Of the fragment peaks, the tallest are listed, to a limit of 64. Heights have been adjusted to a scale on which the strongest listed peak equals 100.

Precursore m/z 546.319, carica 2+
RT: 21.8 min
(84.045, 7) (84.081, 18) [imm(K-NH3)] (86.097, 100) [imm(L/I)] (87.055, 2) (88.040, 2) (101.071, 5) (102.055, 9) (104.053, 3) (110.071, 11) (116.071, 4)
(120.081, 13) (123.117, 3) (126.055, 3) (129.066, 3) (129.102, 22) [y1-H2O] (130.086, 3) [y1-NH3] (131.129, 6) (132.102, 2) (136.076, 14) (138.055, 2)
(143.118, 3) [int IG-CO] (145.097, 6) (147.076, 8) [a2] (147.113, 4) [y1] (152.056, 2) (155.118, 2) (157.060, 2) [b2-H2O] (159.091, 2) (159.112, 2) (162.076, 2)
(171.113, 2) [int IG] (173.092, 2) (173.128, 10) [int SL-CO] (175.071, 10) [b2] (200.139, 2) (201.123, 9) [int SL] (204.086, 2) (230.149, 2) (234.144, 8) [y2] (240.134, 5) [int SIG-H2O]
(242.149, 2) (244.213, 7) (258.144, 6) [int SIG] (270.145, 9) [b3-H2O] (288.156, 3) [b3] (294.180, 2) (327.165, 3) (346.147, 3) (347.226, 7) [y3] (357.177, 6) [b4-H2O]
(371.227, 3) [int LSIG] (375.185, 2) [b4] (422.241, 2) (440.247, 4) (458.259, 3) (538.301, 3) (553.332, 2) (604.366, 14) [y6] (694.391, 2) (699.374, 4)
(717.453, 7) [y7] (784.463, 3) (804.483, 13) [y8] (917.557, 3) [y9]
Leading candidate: SSLSIGSIISK
Conf.: 0.99
Modifications: none | Formula: C47H86N12O17 | Theoretical neutral mass: 1090.6234 Da | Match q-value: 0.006 | Taxon: Homo sapiens

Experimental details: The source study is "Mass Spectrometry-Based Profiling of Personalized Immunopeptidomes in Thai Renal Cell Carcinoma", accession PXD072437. Biological source: Homo sapiens. Experimental condition: material: kidney tumour tissue; clinical group: renal cell carcinoma; extract: HLA class I immunopeptides (W6/32 immunoprecipitation); fraction: 5. Prep note: protease digestion skipped. The instrument was Q Exactive HF.